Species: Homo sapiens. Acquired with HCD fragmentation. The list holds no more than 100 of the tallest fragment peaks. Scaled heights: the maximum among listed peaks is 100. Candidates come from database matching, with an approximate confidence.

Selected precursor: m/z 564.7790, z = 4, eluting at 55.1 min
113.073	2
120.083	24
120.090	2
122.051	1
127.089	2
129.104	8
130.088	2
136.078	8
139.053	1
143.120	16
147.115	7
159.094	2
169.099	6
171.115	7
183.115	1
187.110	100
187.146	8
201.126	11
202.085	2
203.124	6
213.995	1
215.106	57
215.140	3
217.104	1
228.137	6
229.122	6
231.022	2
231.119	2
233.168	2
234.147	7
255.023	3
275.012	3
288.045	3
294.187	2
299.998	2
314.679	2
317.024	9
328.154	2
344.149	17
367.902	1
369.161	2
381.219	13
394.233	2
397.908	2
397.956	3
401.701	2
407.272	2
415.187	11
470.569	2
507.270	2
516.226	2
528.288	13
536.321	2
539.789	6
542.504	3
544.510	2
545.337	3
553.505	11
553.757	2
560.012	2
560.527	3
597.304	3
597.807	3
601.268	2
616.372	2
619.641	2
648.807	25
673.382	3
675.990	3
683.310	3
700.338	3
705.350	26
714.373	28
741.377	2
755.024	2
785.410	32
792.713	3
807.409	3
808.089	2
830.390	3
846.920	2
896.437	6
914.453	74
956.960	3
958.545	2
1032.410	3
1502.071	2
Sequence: (ac)-EAMAEKNRRDVEAWFFSK
Confidence: 0.90
Mods: acetylation on the N-terminus
Elemental formula: C100H150N28O30S
Theoretical neutral mass: 2255.0793 Da
Precursor mass error: +3.3 ppm
Matched intensity: 45%
Bonds covered: 8 of 17
Source protein: Keratin, type I cytoskeletal 15 (KRT15, P19012)
Protein's organism: Homo sapiens
Measured neutral mass: 2255.087 Da
Order not shown by the fragments: E1-D10
Annotated peaks: 914.453 -> y7; 215.106 -> a2; 785.410 -> y6; 714.373 -> y5; 120.083 -> imm. F; 344.149 -> internal-DVE; 528.288 -> y4; 381.219 -> y3; 415.187 -> internal-DVEA; 129.104 -> y1-H2O; 147.115 -> y1; 234.147 -> y2; 896.437 -> y7-H2O; 560.527 -> precursor-NH3++++; 159.094 -> imm. W; 130.088 -> y1-NH3; 507.270 -> y8++